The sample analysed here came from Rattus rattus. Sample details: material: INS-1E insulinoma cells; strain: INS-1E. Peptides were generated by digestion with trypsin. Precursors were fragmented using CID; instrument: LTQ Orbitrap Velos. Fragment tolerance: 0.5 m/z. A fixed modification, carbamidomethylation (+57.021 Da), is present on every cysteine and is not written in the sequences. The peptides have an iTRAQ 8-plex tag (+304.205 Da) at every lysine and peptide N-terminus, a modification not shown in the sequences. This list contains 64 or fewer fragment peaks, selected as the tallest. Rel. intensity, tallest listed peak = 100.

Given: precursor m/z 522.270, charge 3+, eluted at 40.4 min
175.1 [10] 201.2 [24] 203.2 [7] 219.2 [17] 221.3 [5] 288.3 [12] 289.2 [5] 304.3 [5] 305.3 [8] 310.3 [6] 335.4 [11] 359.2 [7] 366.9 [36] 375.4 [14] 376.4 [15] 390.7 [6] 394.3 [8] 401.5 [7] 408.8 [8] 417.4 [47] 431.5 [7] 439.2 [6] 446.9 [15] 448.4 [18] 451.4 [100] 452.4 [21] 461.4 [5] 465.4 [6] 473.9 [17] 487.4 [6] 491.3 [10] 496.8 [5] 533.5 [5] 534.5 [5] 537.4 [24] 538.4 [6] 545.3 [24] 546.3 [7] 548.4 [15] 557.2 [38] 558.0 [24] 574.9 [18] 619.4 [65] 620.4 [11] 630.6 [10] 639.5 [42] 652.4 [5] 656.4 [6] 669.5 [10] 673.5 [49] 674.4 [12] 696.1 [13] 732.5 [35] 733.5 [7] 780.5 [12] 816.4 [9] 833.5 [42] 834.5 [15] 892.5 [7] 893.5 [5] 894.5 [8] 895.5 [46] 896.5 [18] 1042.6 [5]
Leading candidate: ADQLCQQELR (90%)
Molecular formula: C57[13C]7H109N20[15N]O22S | Bond coverage: 9 of 9 | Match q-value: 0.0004
What each peak is: 619.4 b3 | 673.5 y5 | 417.4 y6 2+ or y3 | 833.5 y6 | 639.5 b8 2+ | 366.9 b4 2+ | 732.5 b4 | 545.3 y4 | 574.9 b7 2+ | 473.9 y7 2+ | 376.4 b1 | 834.5 y6 13C | 446.9 b5 2+ | 696.1 b9 2+ | 674.4 y5 13C | 288.3 y2 | 620.4 b3 13C | 491.3 b2 | 175.1 y1 | 630.6 b8-H2O 2+ | 816.4 y6-NH3 | 892.5 b5 | 733.5 b4 13C | 546.3 y4 13C | 656.4 y5-NH3 | 893.5 b5 13C